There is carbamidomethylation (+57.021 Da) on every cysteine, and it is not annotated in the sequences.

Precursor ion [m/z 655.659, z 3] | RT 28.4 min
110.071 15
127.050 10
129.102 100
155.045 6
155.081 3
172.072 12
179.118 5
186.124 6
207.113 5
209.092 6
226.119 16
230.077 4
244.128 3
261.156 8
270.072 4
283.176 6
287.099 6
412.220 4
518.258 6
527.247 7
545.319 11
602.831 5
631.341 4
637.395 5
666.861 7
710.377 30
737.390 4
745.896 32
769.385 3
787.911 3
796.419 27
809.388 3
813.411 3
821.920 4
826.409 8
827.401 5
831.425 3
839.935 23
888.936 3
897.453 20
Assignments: 155.045 (b2-NH3) | 172.072 (b2) | 186.124 (internal KG) | 230.077 (internal ND) | 270.072 (b3-NH3) | 287.099 (b3) | 545.319 (y10++) | 602.831 (y11++) | 666.861 (y12++) | 710.377 (y13++) | 745.896 (y14++) | 787.911 (y15-NH3++) | 796.419 (y15++) | 831.425 (y16-NH3++) | 839.935 (y16++) | 888.936 (y17-NH3++) | 897.453 (y17++)
Plausible peptides:
  GNDSTASQDVANRFARKGA, probability 90%
Formula: C79H129N29O30
Calculated monoisotopic mass: 1963.9460 Da
Bonds covered: 8 of 18
Taxon: Homo sapiens
Order not shown by the fragments: G1-N2, V10-A19

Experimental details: The origin of the sample is Homo sapiens. Sample details: strain: BT245; material: cells; genotype: H3K27M knockout (mutant H3F3A allele disrupted); health: diffuse midline glioma, H3K27-altered; treatment: untreated; medium: tumour stem medium; extract: HLA class I immunoprecipitation (W6/32). No protease step here; the peptides were measured undigested. Acquisition details: instrument Orbitrap Exploris 480, fragmentation HCD.